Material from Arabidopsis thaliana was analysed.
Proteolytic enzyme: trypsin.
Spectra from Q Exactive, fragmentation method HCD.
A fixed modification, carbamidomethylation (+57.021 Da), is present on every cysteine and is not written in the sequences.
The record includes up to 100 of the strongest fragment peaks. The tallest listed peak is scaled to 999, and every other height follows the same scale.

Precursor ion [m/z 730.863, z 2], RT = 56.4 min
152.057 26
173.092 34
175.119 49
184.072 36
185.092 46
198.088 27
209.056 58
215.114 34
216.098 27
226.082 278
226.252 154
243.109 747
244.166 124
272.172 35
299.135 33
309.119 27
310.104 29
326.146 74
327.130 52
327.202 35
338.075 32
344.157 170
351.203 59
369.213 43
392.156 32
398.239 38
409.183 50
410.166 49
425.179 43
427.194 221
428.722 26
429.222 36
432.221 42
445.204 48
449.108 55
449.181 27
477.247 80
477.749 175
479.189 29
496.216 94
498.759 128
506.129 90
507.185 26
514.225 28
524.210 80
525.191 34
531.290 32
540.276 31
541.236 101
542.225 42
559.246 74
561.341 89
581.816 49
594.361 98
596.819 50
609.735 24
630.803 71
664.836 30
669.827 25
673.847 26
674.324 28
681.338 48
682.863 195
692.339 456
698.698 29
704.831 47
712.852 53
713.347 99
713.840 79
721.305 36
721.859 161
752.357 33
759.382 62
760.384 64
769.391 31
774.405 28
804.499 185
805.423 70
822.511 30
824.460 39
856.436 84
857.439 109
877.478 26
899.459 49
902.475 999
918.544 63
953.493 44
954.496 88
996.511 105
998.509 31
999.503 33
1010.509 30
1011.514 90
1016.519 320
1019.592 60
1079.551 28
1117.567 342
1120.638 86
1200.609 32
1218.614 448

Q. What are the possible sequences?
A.
- NQTTNPLPVAT(ph)PK	confident

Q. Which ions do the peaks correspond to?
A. 244.166 = y2; 425.179 = y3; 496.216 = y4; 692.339 = y6; 805.423 = y7; 902.475 = y8; 1016.519 = y9; 1117.567 = y10; 1218.614 = y11; 243.109 = b2; 344.157 = b3; 445.204 = b4; 559.246 = b5; 769.391 = b7; 327.202 = y3-H3PO4; 398.239 = y4-H3PO4; 479.189 = y4-NH3; 594.361 = y6-H3PO4; 674.324 = y6-H2O; 804.499 = y8-H3PO4; 918.544 = y9-H3PO4; 998.509 = y9-H2O; 1019.592 = y10-H3PO4; 1120.638 = y11-H3PO4; 1200.609 = y11-H2O; 664.836 = y12-H2O(2+); 226.082 = b2-NH3; 326.146 = b3-H2O; 327.130 = b3-NH3; 427.194 = b4-H2O; 541.236 = b5-H2O; 542.225 = b5-NH3; 752.357 = b7-NH3; 215.114 = a2; 721.859 = prec-H2O(2+); 198.088 = int. TN-H2O; 216.098 = int. TN; 449.181 = int. PVAT(ph)

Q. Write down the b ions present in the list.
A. b2, b3, b4, b5 and b7.

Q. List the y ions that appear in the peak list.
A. y2, y3, y4, y6, y7, y8, y9, y10 and y11.

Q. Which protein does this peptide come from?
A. Uncharacterized protein T31B5_80 (T31B5_80, Q9LYV0), residues 155 to 167 (shared; other genes: 2).